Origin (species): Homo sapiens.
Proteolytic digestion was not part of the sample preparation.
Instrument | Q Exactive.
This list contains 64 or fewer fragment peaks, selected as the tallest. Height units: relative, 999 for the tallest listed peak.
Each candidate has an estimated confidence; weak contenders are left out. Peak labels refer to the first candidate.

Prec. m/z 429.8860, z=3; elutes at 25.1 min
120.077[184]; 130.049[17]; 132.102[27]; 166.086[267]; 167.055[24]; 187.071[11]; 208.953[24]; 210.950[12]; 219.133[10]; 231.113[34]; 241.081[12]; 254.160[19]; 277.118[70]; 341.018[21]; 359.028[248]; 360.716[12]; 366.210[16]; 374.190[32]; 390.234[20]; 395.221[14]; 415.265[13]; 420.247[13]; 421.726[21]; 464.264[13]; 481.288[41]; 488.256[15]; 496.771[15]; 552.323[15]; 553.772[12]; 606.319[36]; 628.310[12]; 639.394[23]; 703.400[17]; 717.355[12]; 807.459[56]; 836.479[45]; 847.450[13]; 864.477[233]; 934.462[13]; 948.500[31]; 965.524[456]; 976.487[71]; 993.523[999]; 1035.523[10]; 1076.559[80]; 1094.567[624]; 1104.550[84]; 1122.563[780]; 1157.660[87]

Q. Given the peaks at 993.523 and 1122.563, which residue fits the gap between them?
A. The peaks are 129.040 apart, matching glutamate (E) with residue mass 129.043.

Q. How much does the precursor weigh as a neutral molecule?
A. The neutral mass is 1286.636 Da, from (m/z − 1.00728) × 3.

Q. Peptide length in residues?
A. Length: 12 residues.

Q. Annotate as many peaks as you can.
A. y1 +F at 166.09, b2 +RP at 254.16, b7++ at 360.72, b8 +S at 807.46, b9 +G at 864.48, b10 +E at 993.52, b11 +E at 1122.56, y2-H2O at 277.12, b7-NH3 at 703.40, b9-NH3 at 847.45, b10-NH3 at 976.49, b10-H2O++ at 488.26, b11-H2O at 1104.55, a9 at 836.48, a10 at 965.52, a11 at 1094.57, GE internal at 187.07

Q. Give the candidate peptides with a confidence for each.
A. RPRAPAASGEEF (firm)

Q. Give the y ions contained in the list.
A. y1.